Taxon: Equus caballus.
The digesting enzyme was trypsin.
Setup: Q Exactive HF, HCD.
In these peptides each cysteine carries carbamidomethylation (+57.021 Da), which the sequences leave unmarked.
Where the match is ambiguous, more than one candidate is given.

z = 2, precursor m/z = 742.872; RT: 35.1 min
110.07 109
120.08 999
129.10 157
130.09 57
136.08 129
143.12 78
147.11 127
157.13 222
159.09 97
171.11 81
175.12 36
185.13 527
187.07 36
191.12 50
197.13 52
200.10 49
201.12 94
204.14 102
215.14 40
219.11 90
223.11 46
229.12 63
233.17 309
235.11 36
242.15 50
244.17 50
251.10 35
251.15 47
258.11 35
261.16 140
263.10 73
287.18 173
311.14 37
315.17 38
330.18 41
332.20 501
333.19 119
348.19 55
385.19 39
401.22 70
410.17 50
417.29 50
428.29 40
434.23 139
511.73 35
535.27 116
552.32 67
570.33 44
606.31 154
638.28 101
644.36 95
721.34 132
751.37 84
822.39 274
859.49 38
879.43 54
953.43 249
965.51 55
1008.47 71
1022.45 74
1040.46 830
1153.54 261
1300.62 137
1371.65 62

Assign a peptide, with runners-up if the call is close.
IAFLSMTDATTEGK
Reliability: secure
Alternative assignments: none

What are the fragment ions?
120.08,immonium F
129.10,y1-18
130.09,y1-17
147.11,y1
157.13,a2
185.13,b2
187.07,internal DA
191.12,internal AF-28
201.12,internal LS
204.14,y2
219.11,internal AF
233.17,internal FL-28
261.16,internal FL
315.17,y3-18
330.18,internal FLS-18
332.20,b3
348.19,internal FLS
434.23,y4
511.73,y10-18^2
535.27,y5
606.31,y6
721.34,y7
822.39,y8
879.43,b8
953.43,y9
1022.45,y10-18
1040.46,y10
1153.54,y11
1300.62,y12
1371.65,y13

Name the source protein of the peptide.
Surfactant protein D (SFTPD, A0A9L0SW71), residues 310 to 323.

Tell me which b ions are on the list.
b2, b3 and b8.

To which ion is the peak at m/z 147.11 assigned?
The signal at m/z 147.11 is annotated y1: the last residue (K), charge 1+.